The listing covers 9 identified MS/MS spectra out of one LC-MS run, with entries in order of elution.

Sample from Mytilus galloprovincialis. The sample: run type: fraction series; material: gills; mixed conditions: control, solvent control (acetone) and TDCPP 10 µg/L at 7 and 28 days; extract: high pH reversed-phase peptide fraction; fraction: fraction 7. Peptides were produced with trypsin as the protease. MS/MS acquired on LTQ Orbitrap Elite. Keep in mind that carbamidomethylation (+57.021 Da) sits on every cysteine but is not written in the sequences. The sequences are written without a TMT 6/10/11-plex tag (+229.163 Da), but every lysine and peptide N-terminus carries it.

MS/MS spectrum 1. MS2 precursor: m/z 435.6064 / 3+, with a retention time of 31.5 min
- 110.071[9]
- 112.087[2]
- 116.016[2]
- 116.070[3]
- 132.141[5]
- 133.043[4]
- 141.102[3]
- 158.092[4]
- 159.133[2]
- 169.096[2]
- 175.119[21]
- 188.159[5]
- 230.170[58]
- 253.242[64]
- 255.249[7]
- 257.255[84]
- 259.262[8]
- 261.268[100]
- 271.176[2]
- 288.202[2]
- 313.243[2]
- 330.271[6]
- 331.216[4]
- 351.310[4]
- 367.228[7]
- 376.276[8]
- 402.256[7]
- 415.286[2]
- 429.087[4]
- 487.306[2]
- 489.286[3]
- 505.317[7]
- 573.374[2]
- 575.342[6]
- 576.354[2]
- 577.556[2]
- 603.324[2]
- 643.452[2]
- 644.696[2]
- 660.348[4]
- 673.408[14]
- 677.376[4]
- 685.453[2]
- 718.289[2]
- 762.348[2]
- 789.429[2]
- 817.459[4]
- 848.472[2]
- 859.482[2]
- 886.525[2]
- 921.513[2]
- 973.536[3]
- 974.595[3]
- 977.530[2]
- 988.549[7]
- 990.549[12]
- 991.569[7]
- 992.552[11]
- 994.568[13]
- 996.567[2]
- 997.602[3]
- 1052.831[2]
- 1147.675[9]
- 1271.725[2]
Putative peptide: TASNGKLR 90%
Monoisotopic mass: 1303.7978 Da
Intensity explained: 20%
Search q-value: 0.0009
Protein: GDP-L-fucose synthase (MGAL_10B027456, A0A8B6CCQ1)
Position in protein: 280-287
Species: Mytilus galloprovincialis
Identified fragments:
112.087  immonium R-NH3
158.092  y1-NH3
175.119  y1
230.170  cleaved tag
271.176  y2-NH3
288.202  y2
331.216  b1
402.256  b2
489.286  b3
603.324  b4
660.348  b5
685.453  y4-NH3
886.525  y6-NH3
974.595  y7

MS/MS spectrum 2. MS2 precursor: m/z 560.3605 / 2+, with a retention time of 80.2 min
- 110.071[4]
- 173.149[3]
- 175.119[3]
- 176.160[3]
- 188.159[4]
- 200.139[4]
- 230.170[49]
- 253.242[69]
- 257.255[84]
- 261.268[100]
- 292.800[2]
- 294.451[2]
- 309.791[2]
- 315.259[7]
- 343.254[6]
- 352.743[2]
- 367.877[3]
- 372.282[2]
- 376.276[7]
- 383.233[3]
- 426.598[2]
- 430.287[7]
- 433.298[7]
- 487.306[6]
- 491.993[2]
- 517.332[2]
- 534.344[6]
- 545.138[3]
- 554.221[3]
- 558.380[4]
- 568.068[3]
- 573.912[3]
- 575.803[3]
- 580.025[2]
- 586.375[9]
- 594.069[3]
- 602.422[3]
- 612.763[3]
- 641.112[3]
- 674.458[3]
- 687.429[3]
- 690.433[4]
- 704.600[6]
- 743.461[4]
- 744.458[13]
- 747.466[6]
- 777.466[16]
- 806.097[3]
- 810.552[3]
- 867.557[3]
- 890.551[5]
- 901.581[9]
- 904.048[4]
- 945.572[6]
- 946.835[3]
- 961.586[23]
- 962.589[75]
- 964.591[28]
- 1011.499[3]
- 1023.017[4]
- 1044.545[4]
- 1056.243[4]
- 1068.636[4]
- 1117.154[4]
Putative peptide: ISGVTGK 90%
Monoisotopic mass: 1118.7065 Da
Intensity explained: 20%
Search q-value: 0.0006
Protein: Stalled ribosome sensor GCN1-like HEAT repeats region domain-containing protein (MGAL_10B057936, A0A8B6CHQ8)
Position in protein: 225-231
Species: Mytilus galloprovincialis
Identified fragments:
230.170  cleaved tag
315.259  a1
343.254  b1
376.276  y1
430.287  b2
433.298  y2
487.306  b3
534.344  y3
558.380  a4
586.375  b4
687.429  b5
690.433  y5
777.466  y6

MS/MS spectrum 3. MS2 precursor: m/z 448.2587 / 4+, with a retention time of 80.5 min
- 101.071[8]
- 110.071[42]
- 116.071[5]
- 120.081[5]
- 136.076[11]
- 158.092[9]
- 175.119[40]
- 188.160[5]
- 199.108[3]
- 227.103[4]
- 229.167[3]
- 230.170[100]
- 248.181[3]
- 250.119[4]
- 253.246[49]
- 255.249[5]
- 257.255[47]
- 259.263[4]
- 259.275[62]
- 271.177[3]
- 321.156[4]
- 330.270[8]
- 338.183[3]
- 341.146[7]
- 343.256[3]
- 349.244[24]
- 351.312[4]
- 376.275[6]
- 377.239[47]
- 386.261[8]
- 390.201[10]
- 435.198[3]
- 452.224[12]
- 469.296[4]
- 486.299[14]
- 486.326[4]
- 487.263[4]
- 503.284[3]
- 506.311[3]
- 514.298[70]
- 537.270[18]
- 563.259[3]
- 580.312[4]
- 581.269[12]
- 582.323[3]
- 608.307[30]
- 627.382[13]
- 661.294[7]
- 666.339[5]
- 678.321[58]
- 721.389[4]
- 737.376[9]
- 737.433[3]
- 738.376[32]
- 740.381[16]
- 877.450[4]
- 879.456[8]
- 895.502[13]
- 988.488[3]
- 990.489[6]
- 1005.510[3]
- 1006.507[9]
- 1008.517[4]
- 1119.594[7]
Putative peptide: FHLQKPENYR 99%
Monoisotopic mass: 1789.0041 Da
Intensity explained: 55%
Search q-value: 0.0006
Protein: Uncharacterized protein (MGAL_10B086313, A0A8B6H7L9)
Position in protein: 215-224
Species: Mytilus galloprovincialis
Identified fragments:
101.071  immonium Q
110.071  immonium H
120.081  immonium F
136.076  immonium Y
158.092  y1-NH3
175.119  y1
199.108  internal PE-CO
227.103  internal PE
230.170  cleaved tag
321.156  y2-NH3
338.183  y2
341.146  internal PEN
349.244  a1
377.239  b1
435.198  y3-NH3
452.224  y3
486.299  a2
486.326  internal QK
514.298  b2
563.259  y4-H2O
581.269  y4
582.323  y7++
627.382  b3
661.294  y5-NH3
678.321  y5
737.433  b4-H2O

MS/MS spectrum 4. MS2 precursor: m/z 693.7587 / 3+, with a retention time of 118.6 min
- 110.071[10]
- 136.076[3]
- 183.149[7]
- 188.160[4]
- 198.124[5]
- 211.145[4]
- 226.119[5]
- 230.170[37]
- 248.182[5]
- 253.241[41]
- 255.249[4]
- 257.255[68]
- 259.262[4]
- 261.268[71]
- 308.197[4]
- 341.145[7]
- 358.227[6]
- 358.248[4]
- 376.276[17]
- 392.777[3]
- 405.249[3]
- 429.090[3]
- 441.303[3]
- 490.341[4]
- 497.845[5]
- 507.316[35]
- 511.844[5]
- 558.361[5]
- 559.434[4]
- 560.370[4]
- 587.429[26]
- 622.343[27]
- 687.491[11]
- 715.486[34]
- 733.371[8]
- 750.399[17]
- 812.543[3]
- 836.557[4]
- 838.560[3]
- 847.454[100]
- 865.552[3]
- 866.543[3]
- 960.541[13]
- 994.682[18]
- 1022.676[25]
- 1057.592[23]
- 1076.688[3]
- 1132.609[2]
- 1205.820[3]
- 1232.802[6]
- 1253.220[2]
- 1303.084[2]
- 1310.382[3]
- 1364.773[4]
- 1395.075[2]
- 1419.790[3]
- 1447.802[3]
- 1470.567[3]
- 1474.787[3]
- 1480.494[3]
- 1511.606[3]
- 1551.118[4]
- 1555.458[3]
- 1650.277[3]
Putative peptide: KQPPLPLPQDMK 99%
Monoisotopic mass: 2078.2531 Da
Intensity explained: 61%
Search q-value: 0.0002
Protein: Xaa-Pro dipeptidase (MGAL_10B024948, A0A8B6H1I8)
Position in protein: 438-449
Species: Mytilus galloprovincialis
Identified fragments:
183.149  internal PL-CO
198.124  internal QP-CO
211.145  internal PL
226.119  internal QP
230.170  cleaved tag
308.197  internal PPL
341.145  internal PQD
358.248  b2++
376.276  y1
405.249  internal PPLP
507.316  y2
511.844  b5++
559.434  a1
560.370  b6++
587.429  b1
622.343  y3
687.491  a2
715.486  b2
733.371  y4-NH3
750.399  y4
812.543  b3
847.454  y5
960.541  y6
994.682  a5
1022.676  b5
1057.592  y7
1232.802  b7
1364.773  y10

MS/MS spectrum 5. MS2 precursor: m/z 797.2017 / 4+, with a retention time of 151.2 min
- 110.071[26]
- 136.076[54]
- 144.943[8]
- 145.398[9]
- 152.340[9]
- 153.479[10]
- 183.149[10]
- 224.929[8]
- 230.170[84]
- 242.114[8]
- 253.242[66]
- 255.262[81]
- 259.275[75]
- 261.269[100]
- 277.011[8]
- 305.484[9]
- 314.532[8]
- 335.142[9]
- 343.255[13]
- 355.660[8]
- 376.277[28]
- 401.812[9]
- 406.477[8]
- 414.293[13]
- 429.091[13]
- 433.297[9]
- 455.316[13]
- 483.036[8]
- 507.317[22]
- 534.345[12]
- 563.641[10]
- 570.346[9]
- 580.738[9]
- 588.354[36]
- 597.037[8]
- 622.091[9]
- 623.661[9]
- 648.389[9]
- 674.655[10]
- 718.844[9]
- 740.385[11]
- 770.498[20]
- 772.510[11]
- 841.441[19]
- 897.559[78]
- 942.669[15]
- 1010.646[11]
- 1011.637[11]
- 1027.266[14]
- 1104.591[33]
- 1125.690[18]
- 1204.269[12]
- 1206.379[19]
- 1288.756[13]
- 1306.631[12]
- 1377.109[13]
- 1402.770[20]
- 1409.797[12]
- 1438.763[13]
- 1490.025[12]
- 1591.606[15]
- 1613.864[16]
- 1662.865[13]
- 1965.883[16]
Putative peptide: LASSPLVINYNPEPKPEVMNTGK 90%
Monoisotopic mass: 3184.7775 Da
Intensity explained: 30%
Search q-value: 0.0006
Protein: Carbonic anhydrase (MGAL_10B056344, A0A8B6EJ38)
Position in protein: 42-64
Species: Mytilus galloprovincialis
Identified fragments:
136.076  immonium Y
230.170  cleaved tag
343.255  b1
376.277  y1
414.293  b2
433.297  y2
534.345  y3
570.346  b4-H2O
588.354  b4
648.389  y4
897.559  b7
1010.646  b8
1104.591  y8

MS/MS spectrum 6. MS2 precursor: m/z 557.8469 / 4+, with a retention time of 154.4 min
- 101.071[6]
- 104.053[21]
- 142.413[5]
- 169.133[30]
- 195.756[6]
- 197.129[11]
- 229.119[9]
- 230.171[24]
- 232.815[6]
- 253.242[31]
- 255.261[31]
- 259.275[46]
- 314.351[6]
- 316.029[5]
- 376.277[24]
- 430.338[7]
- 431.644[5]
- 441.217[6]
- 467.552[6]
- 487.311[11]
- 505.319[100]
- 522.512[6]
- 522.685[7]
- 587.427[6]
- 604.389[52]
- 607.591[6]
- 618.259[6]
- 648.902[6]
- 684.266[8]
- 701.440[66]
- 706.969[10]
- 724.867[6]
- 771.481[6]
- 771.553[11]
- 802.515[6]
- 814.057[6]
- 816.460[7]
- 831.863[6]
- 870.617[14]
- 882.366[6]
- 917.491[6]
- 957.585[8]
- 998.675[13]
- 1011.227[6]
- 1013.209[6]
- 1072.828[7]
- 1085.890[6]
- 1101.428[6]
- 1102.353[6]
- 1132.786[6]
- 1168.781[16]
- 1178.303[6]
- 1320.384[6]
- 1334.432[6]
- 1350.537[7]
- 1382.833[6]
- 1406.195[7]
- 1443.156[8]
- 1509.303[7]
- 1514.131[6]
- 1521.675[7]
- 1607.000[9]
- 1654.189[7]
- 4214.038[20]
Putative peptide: KLAVQLGMLDPVEK 99%
Monoisotopic mass: 2227.3582 Da
Intensity explained: 51%
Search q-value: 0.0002
Protein: Peroxiredoxin 6, 1-Cys peroxiredoxin (MGAL_10B004040, A0A8B6FA66)
Position in protein: 113-126
Species: Mytilus galloprovincialis
Identified fragments:
101.071  immonium Q
104.053  immonium M
169.133  internal PV-CO
197.129  internal PV
229.119  internal LD
230.171  cleaved tag
376.277  y1
487.311  y2-H2O
505.319  y2
587.427  b1
604.389  y3
701.440  y4
771.553  b3
816.460  y5
870.617  b4
998.675  b5
1168.781  b7

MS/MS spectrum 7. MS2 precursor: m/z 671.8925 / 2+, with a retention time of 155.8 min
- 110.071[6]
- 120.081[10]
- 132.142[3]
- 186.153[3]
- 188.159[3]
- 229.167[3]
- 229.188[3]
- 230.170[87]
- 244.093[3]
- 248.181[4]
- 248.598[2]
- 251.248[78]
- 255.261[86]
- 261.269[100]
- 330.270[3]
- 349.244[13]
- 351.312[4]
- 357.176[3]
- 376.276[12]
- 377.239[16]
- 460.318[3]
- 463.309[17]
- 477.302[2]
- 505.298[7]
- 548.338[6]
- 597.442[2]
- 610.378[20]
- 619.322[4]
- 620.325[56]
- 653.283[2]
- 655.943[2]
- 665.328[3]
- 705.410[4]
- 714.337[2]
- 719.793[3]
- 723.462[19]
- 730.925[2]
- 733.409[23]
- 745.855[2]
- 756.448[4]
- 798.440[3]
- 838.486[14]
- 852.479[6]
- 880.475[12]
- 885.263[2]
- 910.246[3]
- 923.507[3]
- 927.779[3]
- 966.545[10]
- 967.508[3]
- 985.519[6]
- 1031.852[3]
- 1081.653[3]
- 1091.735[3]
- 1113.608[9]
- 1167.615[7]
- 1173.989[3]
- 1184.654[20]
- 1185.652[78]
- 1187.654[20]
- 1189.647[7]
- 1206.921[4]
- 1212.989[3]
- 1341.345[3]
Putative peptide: FQDLFSK 99%
Monoisotopic mass: 1341.7698 Da
Intensity explained: 39%
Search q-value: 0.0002
Protein: Programmed cell death 6-interacting protein (MGAL_10B068196, A0A8B6D9E3)
Position in protein: 353-359
Species: Mytilus galloprovincialis
Identified fragments:
120.081  immonium F
230.170  cleaved tag
349.244  a1
357.176  internal QDL
376.276  y1
377.239  b1
463.309  y2
477.302  a2
505.298  b2
610.378  y3
620.325  b3
705.410  a4
723.462  y4
733.409  b4
838.486  y5
852.479  a5
880.475  b5
966.545  y6
967.508  b6

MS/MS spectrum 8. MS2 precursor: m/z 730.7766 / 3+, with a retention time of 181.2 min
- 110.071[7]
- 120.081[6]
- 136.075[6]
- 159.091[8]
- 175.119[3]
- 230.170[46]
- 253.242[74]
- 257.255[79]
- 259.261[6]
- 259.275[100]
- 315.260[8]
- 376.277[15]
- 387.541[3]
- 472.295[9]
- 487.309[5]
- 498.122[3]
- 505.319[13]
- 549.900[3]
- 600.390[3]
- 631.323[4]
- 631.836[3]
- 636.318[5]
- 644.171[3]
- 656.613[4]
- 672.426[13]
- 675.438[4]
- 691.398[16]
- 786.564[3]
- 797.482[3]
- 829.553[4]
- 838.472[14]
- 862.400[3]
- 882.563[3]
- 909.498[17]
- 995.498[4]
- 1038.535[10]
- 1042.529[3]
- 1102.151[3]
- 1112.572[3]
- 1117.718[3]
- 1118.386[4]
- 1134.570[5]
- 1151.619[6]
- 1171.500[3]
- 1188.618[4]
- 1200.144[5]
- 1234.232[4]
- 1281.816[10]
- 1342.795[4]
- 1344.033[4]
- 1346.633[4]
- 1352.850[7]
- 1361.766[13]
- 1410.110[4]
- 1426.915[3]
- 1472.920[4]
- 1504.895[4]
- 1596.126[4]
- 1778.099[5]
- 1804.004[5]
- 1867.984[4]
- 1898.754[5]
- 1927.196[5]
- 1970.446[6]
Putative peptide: IEKPILEAFWEK 99%
Monoisotopic mass: 2189.3069 Da
Intensity explained: 32%
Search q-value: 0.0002
Protein: Uncharacterized protein (MGAL_10B009474, A0A8B6FAK8)
Position in protein: 302-313
Species: Mytilus galloprovincialis
Identified fragments:
120.081  immonium F
159.091  immonium W
230.170  cleaved tag
315.260  a1
376.277  y1
472.295  b2
487.309  y2-H2O
505.319  y2
691.398  y3
829.553  b3
838.472  y4
909.498  y5
1038.535  y6
1151.619  y7
1281.816  b7
1352.850  b8
1361.766  y9

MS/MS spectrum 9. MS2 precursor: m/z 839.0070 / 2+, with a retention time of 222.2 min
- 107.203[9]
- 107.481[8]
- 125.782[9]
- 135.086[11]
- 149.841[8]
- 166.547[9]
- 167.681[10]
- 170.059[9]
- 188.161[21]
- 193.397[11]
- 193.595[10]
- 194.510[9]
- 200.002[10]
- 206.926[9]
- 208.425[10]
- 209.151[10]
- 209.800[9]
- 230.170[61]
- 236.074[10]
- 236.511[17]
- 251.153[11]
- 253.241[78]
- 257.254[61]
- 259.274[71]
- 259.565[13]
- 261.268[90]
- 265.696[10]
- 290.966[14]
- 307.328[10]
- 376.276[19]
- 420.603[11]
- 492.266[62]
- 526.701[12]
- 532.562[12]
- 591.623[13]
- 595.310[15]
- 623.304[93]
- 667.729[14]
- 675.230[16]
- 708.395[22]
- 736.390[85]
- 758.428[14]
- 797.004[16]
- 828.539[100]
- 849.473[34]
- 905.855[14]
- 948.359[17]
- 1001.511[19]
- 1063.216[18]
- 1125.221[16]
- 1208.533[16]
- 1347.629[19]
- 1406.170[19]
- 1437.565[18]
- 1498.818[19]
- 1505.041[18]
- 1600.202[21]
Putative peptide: FDMIIPILEK 95%
Monoisotopic mass: 1675.9988 Da
Intensity explained: 36%
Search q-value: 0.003
Protein: Integrin-linked kinase (MGAL_10B056091, A0A8B6DHU9)
Position in protein: 332-341
Species: Mytilus galloprovincialis
Identified fragments:
230.170  cleaved tag
376.276  y1
492.266  b2
595.310  a3
623.304  b3
708.395  a4
736.390  b4
828.539  y5
849.473  b5